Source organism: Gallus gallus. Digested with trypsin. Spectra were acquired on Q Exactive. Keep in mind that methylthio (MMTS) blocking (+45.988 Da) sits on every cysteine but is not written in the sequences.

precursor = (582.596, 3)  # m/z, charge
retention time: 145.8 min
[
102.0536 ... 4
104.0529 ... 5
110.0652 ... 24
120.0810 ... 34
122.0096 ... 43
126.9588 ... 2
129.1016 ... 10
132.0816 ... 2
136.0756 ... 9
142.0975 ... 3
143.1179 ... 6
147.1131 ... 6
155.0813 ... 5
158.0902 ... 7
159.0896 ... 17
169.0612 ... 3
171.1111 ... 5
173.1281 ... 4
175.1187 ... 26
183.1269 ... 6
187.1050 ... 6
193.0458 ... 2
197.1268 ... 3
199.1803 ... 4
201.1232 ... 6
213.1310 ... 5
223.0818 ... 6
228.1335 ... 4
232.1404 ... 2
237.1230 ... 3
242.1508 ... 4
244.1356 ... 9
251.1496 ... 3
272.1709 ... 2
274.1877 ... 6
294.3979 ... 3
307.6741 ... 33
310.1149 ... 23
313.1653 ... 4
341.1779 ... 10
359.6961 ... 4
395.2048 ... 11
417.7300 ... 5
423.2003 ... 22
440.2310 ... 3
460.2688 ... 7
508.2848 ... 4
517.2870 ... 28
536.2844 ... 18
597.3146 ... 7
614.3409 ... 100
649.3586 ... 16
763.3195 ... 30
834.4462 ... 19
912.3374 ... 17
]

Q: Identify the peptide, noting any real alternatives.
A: GDHILLNACCPGWVR (near certain, 99%)

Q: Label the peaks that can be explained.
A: internal PG 155.0813 | y1-17 158.0902 | Imm-W 159.0896 | y1 175.1187 | internal LN 228.1335 | internal HI 251.1496 | y2 274.1877 | y5(2+) 307.6741 | b3 310.1149 | a4 395.2048 | b8(2+) 417.7300 | b4 423.2003 | internal PGWV 440.2310 | y3 460.2688 | a5 508.2848 | y4 517.2870 | b5 536.2844 | y5-17 597.3146 | y5 614.3409 | b6 649.3586 | b8 834.4462 | y7 912.3374

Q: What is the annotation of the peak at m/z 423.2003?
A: m/z 423.2003 represents b4, namely the first 4 residues (GDHI), charge 1+.

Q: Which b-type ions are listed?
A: b3, b4, b5, b6 and b8.

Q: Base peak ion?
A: The ion at m/z 614.3409 is y5, corresponding to the last 5 residues (PGWVR), charge 1+.